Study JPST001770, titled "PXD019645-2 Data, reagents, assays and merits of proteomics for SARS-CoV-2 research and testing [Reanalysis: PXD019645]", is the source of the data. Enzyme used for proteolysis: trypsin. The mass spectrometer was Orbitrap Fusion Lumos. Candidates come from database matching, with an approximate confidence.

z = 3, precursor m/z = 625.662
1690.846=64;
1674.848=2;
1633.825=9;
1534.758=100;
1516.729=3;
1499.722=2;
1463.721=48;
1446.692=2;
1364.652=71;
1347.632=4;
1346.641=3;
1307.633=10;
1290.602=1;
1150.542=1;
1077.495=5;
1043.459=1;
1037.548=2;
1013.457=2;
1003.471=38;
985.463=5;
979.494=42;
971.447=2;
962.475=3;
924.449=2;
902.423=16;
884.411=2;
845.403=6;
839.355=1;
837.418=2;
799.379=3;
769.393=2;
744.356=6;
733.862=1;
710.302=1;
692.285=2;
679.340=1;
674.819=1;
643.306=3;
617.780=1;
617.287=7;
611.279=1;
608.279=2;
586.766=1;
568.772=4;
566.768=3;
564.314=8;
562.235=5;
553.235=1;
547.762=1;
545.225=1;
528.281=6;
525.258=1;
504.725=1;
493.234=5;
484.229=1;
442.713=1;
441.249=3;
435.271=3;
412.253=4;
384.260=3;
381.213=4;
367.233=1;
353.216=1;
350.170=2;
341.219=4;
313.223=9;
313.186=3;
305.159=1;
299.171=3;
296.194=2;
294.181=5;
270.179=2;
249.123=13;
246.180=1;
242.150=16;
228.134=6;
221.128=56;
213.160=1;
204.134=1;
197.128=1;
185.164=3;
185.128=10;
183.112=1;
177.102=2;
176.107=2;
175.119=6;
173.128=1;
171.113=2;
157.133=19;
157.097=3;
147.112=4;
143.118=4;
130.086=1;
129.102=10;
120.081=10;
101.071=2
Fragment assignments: F immonium 120.081, GV-CO internal 129.102, LG-CO internal 143.118, GV internal 157.097, a2 157.133, LG internal 171.113, y1 175.119, b2 185.128, GVA internal 228.134, b3 242.150, LGV internal 270.179, y2-NH3 305.159, a4 313.223, b4 341.219, a5 384.260, b5 412.253, y3 435.271, y9++ 547.762, y4 564.314, y5 679.340, y17-NH3++ 837.418, y8-NH3 962.475, y8 979.494, y9-NH3 1077.495, y12-NH3 1290.602, y12 1307.633, y13-H2O 1346.641, y13-NH3 1347.632, y13 1364.652, y14-NH3 1446.692, y14 1463.721, y15 1534.758, y16 1633.825, y17 1690.846
Possible identities:
1. ALGVAVGGGVDGSRDELFR - 0.99
Elemental formula: C80H131N25O27; Calculated monoisotopic mass: 1873.9646 Da; Matched intensity: 65%; Backbone bonds with an ion: 12 of 18; Residues the ladder does not order: A1-L2, G8-V10, G12-R14, L17-F18